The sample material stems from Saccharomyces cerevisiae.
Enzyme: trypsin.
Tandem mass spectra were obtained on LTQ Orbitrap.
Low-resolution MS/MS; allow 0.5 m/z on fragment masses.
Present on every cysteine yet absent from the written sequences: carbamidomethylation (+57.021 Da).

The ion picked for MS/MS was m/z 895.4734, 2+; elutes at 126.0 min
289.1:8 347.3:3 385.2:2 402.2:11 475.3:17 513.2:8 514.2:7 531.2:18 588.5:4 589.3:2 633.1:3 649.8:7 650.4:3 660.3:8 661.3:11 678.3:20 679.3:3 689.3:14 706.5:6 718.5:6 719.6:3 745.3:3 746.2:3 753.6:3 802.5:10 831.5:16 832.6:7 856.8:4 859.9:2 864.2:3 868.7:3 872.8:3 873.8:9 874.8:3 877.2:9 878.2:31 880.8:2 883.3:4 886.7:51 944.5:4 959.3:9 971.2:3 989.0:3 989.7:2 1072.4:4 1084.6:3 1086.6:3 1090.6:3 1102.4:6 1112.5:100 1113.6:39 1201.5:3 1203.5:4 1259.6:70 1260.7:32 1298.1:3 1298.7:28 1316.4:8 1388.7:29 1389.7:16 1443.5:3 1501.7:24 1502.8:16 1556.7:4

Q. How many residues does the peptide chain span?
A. Number of residues: 15.

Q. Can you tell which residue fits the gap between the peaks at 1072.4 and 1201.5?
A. The gap is 129.1, which matches glutamate (E), residue mass 129.0.

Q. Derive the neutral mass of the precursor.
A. Evaluating 2 × (m/z − 1.00728) gives 1788.932 Da.

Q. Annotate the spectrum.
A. 1112.5 y10 | 1259.6 y11 | 886.7 prec-H2O²⁺ | 1113.6 y10 iso1 | 1260.7 y11 iso1 | 1388.7 y12 | 1501.7 y13 | 678.3 b5 | 531.2 b4 | 831.5 y7 | 1502.8 y13 iso1 | 1389.7 y12 iso1 | 661.3 b5-NH3 | 402.2 b3 | 959.3 b8 | 660.3 b5-H2O | 289.1 b2 | 513.2 b4-H2O | 832.6 y7 iso1 | 1556.7 b13 | 944.5 y8 | 1072.4 b9 | 679.3 b5 iso1 | 347.3 y3 | 1201.5 b10 | 385.2 b3-NH3 | 589.3 y5

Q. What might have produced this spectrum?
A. CQLEFPAILEELLSK (very strong)

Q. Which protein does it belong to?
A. tRNA (32-2'-O)-methyltransferase regulator TRM732 (TRM732, Q03496), residues 720 to 734.

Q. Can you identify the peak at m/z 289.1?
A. mz=289.1; ion=b2; description=the first 2 residues (CQ), charge 1+